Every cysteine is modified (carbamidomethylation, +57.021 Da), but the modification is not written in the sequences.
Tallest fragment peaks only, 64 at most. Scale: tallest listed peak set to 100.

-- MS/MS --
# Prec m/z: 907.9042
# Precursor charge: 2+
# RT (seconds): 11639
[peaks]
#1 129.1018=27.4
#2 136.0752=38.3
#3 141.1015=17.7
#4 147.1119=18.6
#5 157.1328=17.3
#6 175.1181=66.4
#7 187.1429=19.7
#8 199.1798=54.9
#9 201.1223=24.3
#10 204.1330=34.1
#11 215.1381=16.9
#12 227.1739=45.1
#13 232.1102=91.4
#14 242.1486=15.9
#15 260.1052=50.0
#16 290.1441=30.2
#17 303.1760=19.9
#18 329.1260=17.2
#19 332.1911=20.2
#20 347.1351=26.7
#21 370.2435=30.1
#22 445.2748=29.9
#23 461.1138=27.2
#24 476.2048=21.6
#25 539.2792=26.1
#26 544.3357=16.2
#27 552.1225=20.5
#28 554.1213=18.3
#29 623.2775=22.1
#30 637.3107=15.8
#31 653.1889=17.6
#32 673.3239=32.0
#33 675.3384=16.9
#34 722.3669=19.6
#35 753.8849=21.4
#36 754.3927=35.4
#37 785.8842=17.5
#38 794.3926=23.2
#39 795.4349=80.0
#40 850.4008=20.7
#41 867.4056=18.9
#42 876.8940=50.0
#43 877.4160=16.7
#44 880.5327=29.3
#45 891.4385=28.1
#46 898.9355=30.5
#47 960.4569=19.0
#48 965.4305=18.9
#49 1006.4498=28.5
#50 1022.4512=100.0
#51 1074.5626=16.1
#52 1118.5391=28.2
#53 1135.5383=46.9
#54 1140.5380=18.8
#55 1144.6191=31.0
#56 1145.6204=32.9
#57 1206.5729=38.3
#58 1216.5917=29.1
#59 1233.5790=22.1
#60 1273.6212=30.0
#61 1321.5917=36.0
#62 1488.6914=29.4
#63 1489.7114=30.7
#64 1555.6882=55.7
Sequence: CVSFDALGDQVFADDR (secure, 99%)
Mods: only the fixed ones; Formula: C77H115N21O28S; Monoisotopic mass: 1813.7941 Da; Error: -0.1 ppm; Backbone bonds with an ion: 12 of 15; Precursor neutral mass: 1813.794 Da; Residues the ladder does not order: C1-V2, Q10-V11, A13-D14
Fragment matches: y9 = 1022.4512, a2 = 232.1102, y1 = 175.1181, y14 = 1555.6882, b2 = 260.1052, y10 = 1135.5383, y11 = 1206.5729, y12 = 1321.5917, y2 = 290.1441, b3 = 347.1351, y5 = 623.2775, y4 = 476.2048, y7 = 850.4008, y8 = 965.4305, b3-H2O = 329.1260, int. ALG = 242.1486

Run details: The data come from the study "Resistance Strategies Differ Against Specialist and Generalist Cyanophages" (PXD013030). Sample conditions: organism: Synechococcus; treatment: cyanophage infection. The digesting enzyme was trypsin. For these measurements the instrument was Q Exactive and fragmentation was done by HCD.